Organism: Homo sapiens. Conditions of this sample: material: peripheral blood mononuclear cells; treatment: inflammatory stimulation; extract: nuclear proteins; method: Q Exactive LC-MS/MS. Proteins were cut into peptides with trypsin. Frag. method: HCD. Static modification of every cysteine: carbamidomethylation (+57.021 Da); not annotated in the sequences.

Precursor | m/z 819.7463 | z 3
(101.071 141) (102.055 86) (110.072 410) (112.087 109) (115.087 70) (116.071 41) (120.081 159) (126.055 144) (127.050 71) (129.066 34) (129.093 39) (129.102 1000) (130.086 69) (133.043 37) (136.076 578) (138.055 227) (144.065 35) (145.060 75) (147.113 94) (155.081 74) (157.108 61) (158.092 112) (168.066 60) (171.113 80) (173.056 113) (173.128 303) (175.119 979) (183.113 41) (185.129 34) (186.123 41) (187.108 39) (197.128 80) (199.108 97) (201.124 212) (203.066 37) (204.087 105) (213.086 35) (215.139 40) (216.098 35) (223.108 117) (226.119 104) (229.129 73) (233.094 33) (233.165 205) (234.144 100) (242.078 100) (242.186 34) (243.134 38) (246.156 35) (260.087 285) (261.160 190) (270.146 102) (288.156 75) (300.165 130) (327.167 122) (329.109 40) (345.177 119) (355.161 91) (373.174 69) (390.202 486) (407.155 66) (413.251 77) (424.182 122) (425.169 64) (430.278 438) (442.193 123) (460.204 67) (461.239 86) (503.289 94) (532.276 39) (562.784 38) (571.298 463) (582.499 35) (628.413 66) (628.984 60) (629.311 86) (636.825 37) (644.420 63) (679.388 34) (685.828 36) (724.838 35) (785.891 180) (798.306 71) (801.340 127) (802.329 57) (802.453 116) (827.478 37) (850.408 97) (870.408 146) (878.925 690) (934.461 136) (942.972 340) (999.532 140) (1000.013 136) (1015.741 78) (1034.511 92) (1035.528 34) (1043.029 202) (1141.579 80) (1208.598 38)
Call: GDSLSLKGETVNDCHAEIISRR [confident]
Elemental formula: C100H169N33O37S | Error: +3.8 ppm | Explained intensity: 42% | Backbone bonds with an ion: 12 of 21 | Source protein: Double-stranded RNA-specific adenosine deaminase (ADAR, P55265) | Measured neutral mass: 2456.217 Da
Fragment assignments:
175.119  y1
644.420  y5
1141.579  y9
571.298  y9++
685.828  y11++
785.891  y13++
850.408  y14++
878.925  y15++
942.972  y16++
1043.029  y18++
173.056  b2
260.087  b3
373.174  b4
460.204  b5
157.108  y1-H2O
158.092  y1-NH3
827.478  y7-NH3
562.784  y9-NH3++
934.461  y16-NH3++
1034.511  y18-NH3++
242.078  b3-H2O
355.161  b4-H2O
442.193  b5-H2O
870.408  b9-NH3
145.060  a2
345.177  a4
270.146  internal-SLS-H2O
288.156  internal-SLS
102.055  immonium E
110.072  immonium H
112.087  immonium R-NH3
133.043  immonium C(cam)